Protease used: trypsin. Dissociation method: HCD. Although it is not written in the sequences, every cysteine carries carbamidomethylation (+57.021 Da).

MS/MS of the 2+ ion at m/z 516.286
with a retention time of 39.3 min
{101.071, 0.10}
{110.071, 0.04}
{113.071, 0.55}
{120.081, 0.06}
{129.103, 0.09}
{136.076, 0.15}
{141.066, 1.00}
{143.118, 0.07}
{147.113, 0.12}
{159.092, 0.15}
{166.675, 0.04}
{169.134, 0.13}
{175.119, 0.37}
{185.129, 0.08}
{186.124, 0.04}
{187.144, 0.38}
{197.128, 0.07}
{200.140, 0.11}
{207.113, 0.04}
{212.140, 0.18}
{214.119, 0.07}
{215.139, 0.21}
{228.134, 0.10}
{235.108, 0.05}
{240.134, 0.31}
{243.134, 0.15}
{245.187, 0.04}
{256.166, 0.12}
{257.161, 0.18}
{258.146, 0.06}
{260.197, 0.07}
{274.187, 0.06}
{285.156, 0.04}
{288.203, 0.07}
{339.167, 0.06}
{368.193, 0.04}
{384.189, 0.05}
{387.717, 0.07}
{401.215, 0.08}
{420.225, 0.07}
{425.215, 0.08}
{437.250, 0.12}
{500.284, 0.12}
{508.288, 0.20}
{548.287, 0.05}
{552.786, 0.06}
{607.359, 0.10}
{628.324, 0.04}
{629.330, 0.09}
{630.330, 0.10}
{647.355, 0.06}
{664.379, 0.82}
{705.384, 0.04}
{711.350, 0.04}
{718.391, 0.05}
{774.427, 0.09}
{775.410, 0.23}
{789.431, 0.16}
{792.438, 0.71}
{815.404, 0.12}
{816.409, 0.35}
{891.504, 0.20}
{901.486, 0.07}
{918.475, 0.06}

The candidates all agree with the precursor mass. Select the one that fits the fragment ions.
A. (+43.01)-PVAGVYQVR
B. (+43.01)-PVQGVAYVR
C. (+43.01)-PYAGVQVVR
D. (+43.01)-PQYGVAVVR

Option B: (+43.01)-PVQGVAYVR. Totals of matched b and y ions: 9 for A, 12 for B, 4 for C and 4 for D.

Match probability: 0.99
Fragment assignments: y1 175.12, y2 274.19, y3 437.25, y4 508.29, y5 607.36, y6 664.38, y7 792.44, y8 891.50, b1 141.07, b2 240.13, b3 368.19, b4 425.22, y2-NH3 257.16, y3-NH3 420.23, y6-NH3 647.36, y7-NH3 775.41, a1 113.07, a2 212.14, VQ-CO internal 200.14, AY-CO internal 207.11, VQ internal 228.13, AY internal 235.11, VQG internal 285.16, immonium Q 101.07, immonium Y 136.08